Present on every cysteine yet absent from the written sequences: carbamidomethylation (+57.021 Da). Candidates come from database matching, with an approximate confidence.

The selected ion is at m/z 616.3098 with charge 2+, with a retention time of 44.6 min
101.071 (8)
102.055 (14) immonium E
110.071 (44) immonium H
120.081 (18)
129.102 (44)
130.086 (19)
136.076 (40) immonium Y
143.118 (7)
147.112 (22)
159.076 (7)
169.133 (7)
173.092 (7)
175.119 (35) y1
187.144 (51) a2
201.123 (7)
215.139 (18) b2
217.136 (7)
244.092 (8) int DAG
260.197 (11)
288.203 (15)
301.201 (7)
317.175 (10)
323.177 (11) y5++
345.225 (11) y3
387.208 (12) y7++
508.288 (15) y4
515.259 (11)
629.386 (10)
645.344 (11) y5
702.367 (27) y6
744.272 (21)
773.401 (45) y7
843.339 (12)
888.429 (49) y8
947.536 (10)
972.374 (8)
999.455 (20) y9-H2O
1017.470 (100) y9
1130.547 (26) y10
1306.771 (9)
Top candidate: TLEDAGHYAVR (99%)
Modified residues: none
Calculated monoisotopic mass: 1230.5993 Da
Precursor mass error: +4.7 ppm
Bond coverage: 9 of 10
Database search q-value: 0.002
From protein: Myosin-binding protein C, cardiac-type (Mybpc3, O70468)
Position in protein: 514-524
Protein's organism: Mus musculus
Observed mass: 1230.605 Da

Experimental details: The origin of the sample is Mus musculus. Sample conditions: material: heart. Enzyme: trypsin. Tandem mass spectra were obtained on Q Exactive.